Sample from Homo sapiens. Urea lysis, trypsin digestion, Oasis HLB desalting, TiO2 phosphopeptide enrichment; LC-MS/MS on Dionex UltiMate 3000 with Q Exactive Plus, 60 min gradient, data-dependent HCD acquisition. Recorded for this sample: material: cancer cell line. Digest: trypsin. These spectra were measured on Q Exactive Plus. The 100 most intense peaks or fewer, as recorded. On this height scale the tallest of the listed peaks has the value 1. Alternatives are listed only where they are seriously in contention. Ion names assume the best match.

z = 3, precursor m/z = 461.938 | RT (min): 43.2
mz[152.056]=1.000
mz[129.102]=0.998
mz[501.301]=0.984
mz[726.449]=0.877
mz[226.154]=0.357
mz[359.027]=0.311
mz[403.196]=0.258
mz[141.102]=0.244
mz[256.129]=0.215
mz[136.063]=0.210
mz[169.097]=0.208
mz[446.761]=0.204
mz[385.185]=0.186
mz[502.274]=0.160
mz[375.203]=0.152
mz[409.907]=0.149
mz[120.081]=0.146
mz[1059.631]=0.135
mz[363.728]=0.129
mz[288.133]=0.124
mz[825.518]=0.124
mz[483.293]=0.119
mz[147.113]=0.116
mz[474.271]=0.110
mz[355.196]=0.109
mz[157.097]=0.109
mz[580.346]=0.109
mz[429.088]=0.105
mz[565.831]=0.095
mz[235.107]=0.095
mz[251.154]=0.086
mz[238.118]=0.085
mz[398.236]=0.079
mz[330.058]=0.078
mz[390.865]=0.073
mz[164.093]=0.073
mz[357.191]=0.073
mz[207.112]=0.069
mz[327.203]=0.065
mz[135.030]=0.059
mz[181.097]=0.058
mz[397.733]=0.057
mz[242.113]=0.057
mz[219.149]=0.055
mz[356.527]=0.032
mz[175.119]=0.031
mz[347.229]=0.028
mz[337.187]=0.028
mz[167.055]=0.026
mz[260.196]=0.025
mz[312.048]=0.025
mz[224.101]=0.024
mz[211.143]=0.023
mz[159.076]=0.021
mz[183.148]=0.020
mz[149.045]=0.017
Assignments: a2 (129.102); y5 (501.301); y7 (726.449); a3 (226.154); internal-PASF (403.196); internal-PA-CO (141.102); internal-PAS (256.129); internal-PA (169.097); y12^3 (409.907); imm. F (120.081); y7^2 (363.728); y8 (825.518); y5-H2O (483.293); y1 (147.113); internal-VPAS (355.196); b2 (157.097); internal-PKPGSL (580.346); y11^2 (565.831); internal-SF (235.107); y5^2 (251.154); internal-PAS-H2O (238.118); internal-SF-CO (207.112); internal-PGS (242.113); y3 (347.229); y2 (260.196); internal-PGS-H2O (224.101); internal-AS (159.076)
Plausible peptides:
- GVPASFVPKPGSLK (0.99)
Monoisotopic mass: 1382.7922 Da
Matched intensity: 62%
Bonds covered: 8 of 13
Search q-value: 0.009
Neutral mass: 1382.792 Da
Order not fixed by the main ion series: G1-V2, A4-F6, P8-K9, P10-G11